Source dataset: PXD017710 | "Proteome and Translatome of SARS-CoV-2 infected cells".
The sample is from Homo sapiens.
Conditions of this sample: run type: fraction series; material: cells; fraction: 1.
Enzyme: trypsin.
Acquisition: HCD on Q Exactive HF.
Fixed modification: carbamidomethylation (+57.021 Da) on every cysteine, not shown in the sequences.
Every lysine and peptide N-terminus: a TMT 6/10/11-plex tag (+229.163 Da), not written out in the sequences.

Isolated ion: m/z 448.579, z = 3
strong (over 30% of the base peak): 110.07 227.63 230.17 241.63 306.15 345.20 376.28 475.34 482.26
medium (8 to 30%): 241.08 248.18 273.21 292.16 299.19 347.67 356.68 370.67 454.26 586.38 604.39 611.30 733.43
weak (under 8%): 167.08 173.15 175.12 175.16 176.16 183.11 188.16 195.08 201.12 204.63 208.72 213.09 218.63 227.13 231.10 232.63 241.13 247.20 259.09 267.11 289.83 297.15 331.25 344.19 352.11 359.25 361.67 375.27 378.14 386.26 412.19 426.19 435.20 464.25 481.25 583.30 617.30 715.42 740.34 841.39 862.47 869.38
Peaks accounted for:
* 230.17 = cleaved tag
* 359.25 = y1-NH3
* 376.28 = y1
* 464.25 = b2
* 583.30 = a3
* 586.38 = y3-H2O
* 604.39 = y3
* 611.30 = b3
* 715.42 = y4-H2O
* 733.43 = y4
* 740.34 = b4
* 862.47 = y5-H2O
Assignment: M[Oxidation]SFEDIK - 85%
Modified residues: oxidation on M1 | Molecular formula: C54[13C]8H100N10[15N]2O18S | Calculated mass: 1342.7208 Da | Share of listed intensity explained: 23% | Backbone bonds with an ion: 4 of 6 | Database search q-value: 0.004 | Protein's organism: Homo sapiens | Order not fixed by the main ion series: M1-S2, D5-I6